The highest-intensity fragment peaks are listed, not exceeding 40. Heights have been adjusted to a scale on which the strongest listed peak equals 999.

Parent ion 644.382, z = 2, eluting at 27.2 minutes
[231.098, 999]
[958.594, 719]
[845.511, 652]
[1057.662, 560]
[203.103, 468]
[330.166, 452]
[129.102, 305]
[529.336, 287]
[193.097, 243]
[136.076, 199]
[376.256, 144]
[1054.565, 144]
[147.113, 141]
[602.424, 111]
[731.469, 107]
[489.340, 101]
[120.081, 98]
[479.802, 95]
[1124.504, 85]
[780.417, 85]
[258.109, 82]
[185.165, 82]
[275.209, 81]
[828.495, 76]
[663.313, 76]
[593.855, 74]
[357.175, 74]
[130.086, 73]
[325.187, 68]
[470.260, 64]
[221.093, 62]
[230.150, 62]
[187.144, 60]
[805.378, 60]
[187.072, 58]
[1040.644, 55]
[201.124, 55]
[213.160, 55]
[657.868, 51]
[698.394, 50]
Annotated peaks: 129.102 y1-H2O, 130.086 y1-NH3, 147.113 y1, 185.165 internal VI-CO, 203.103 a2, 213.160 internal VI, 230.150 internal TK, 231.098 b2, 275.209 y2, 330.166 b3, 357.175 internal INE, 376.256 y3, 470.260 internal INEL, 479.802 y8^2, 489.340 y4, 529.336 y9^2, 593.855 y10^2, 602.424 y5, 731.469 y6, 845.511 y7, 958.594 y8, 1040.644 y9-NH3, 1057.662 y9
Sequences that fit: {"TEVINELLTKK": "high, 99%"}
Mods: none; Molecular formula: C57H102N14O19; Theoretical neutral mass: 1286.7446 Da; Matched intensity: 79%; Bond coverage: 10 of 10; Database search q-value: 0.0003; Source protein: 3-keto-alpha-glucoside-1,2-lyase/3-keto-2-hydroxy-glucal hydratase domain-containing protein (Celly_1915, F0RD37); Location: 262-272; Taxon: Cellulophaga lytica; Measured neutral mass: 1286.749 Da; Specificity: one end was not made by the enzyme; Order not fixed by the main ion series: none

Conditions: Species in the dataset: Cellulophaga lytica and Pseudosulfitobacter pseudonitzschiae. Experimental condition: material: cells from agar colonies; medium: RMAR agar (1.2% agar). Digestion protease: trypsin. Instrument used: Orbitrap Exploris 480. Fragmentation used: HCD.